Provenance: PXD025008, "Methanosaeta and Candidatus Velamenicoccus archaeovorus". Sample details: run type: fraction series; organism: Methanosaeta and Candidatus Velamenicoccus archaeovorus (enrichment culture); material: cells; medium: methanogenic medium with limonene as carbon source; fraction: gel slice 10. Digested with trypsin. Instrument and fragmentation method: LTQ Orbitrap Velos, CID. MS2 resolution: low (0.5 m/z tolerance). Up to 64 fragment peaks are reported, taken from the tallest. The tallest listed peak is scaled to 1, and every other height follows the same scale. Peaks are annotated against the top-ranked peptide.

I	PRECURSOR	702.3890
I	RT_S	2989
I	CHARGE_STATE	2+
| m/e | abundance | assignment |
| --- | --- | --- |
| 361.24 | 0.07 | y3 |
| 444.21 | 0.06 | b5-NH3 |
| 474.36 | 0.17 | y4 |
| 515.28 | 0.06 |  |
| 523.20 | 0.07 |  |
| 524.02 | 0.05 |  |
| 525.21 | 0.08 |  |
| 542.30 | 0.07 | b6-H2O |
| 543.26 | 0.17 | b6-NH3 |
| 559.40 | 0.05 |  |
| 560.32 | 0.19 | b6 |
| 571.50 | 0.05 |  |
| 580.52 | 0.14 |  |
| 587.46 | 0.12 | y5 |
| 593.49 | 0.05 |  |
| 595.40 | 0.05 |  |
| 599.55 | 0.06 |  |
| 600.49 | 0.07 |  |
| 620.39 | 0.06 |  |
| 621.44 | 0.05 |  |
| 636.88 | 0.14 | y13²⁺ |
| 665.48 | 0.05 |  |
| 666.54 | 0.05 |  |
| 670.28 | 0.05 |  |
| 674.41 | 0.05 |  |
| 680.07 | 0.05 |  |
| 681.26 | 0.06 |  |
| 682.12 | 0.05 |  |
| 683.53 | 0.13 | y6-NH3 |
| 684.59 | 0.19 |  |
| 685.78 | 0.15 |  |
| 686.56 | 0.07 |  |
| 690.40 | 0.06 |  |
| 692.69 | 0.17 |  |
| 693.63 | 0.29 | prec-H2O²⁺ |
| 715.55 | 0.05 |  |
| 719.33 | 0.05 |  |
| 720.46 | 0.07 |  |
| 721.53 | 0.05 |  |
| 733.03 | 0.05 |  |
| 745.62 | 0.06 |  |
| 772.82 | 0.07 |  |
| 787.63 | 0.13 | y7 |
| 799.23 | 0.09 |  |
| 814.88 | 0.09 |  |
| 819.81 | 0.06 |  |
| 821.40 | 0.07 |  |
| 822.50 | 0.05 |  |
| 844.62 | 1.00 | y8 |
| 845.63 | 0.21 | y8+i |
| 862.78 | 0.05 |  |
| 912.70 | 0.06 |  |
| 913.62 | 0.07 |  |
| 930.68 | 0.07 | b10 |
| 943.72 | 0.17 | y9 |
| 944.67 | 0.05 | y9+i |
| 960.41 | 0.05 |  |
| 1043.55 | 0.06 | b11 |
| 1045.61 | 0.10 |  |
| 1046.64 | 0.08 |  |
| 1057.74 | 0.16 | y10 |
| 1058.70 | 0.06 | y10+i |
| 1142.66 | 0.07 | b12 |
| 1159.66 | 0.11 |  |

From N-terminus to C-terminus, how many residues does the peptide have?
14 amino acid residues.

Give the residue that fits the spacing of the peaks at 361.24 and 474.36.
The match is leucine or isoleucine (L/I): gap 113.12, residue mass 113.08.

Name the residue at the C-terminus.
Arginine, written R.

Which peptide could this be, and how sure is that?
MGSANVGSLIIVSR (confidence 99%)

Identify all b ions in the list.
b6, b10, b11 and b12.

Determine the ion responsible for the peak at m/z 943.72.
At m/z 943.72 the ion is y9, which denotes the last 9 residues (VGSLIIVSR), charge 1+.

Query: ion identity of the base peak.
m/z 844.62 is assigned as y8, that is, the last 8 residues (GSLIIVSR), charge 1+.